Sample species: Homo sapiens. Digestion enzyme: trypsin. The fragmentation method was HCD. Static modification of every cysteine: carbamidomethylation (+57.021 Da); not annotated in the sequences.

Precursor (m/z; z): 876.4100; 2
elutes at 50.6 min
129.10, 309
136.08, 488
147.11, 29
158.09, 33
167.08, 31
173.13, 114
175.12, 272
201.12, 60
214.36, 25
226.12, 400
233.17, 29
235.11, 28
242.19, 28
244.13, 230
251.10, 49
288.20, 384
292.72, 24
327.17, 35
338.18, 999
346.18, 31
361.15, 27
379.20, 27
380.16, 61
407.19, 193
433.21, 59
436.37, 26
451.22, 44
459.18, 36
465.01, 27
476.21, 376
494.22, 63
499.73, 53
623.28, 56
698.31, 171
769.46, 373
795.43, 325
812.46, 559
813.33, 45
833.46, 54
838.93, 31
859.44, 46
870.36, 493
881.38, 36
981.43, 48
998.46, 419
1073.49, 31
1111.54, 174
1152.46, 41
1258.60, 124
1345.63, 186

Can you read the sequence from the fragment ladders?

The precursor, m/z 876.4100 with charge state 2+, has neutral mass 1750.805 Da.

The y series is read from the C-terminus and starts from water plus a proton (19.018):
y1 175.12: +156.10 = R
y2 338.18: +163.06 = Y
y? 698.31: +360.13 = a gap, not read here
y? 813.33: +115.02 = D
y? 870.36: +57.03 = G
y? 998.46: +128.10 = K
y? 1111.54: +113.08 = L/I
y? 1258.60: +147.06 = F
y? 1345.63: +87.03 = S
Delta mass, final y ion to intact peptide (MH+): 406.18 = a gap, not read here

For the b series, read from the N-terminus and start from a proton (1.007):
b2 244.13: +243.12 = possibly D + K, or R + S (order not shown)
b3 407.19: +163.06 = Y
b4 494.22: +87.03 = S

Partial sequence: <243.12>YSFLKGD<360.13>YR. Mass does not tell L from I, so L stands for either.

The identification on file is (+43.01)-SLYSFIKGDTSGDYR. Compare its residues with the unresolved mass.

243.12 Da is (+43.01)-SL, whose residues add up to 243.122.
360.13 Da is TSGD, whose residues add up to 360.128.
Calculated mass 1750.816 Da; observed 1750.805 Da.

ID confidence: 90%
Annotated peaks:
* 338.18 = y2
* 870.36 = y8
* 136.08 = immonium Y
* 998.46 = y9
* 226.12 = b2-H2O
* 476.21 = b4-H2O
* 175.12 = y1
* 244.13 = b2
* 407.19 = b3
* 1345.63 = y12
* 1111.54 = y10
* 698.31 = y6
* 1258.60 = y11
* 494.22 = b4
* 623.28 = b5-H2O
* 499.73 = y9²⁺
* 251.10 = int(YS)
* 981.43 = y9-NH3
* 813.33 = y7
* 158.09 = y1-NH3
* 242.19 = int(IK)
* 235.11 = int(SF)
* 379.20 = a3